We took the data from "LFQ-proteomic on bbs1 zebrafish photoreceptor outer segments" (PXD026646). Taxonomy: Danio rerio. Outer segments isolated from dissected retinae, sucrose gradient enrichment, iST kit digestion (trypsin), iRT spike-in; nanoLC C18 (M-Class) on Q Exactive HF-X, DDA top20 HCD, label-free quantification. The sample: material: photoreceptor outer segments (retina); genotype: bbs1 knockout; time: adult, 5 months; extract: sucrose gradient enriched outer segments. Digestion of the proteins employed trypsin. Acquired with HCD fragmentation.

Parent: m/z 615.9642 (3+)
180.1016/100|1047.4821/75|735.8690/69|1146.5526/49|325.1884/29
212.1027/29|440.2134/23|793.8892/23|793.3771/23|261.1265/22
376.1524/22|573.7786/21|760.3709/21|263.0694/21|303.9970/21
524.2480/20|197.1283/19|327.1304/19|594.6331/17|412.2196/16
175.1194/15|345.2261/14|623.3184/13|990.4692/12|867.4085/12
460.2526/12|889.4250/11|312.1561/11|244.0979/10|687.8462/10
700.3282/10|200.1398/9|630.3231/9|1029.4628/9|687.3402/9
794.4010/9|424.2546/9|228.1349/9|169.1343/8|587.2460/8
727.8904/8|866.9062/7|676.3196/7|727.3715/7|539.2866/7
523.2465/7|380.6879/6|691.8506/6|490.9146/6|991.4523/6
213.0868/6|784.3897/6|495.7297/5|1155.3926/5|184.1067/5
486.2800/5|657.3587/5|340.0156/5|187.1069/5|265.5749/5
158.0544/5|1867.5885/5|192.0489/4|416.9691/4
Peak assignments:
175.1194: y1
184.1067: int(PN-CO)
197.1283: b2-CH4SO
200.1398: int(NI-CO)
212.1027: int(PN)
213.0868: int(DP)
228.1349: int(NI)
261.1265: b2
263.0694: int(M(+15.99)D)
312.1561: y5(2+)
325.1884: int(PNI)
327.1304: int(DPN)
345.2261: y3
376.1524: b3
380.6879: y6(2+)
424.2546: int(PNIV)
440.2134: int(DPNI)
460.2526: y4
490.9146: y13(3+)
495.7297: y8(2+)
523.2465: b5-CH4SO
524.2480: y9(2+)
573.7786: y10(2+)
587.2460: b5
594.6331: parent-CH4SO(3+)
623.3184: y5
630.3231: y11(2+)
687.3402: y12(2+)
687.8462: y12(2+) 13C
700.3282: b6
727.3715: y13-NH3(2+)
735.8690: y13(2+)
760.3709: y6
784.3897: y14-H2O(2+)
793.3771: y14(2+)
866.9062: y15(2+)
867.4085: y15(2+) 13C
889.4250: y7
990.4692: y8
1029.4628: y9-H2O
1047.4821: y9
1146.5526: y10
Assignment: IM(+15.99)DPNIVGTEHYDVAR
Estimated confidence: very high, 99%
Molecular formula: C79H124N22O27S
Mass error: -1.0 ppm
Backbone bonds with an ion: 14 of 15
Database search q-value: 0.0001
Taxon: Danio rerio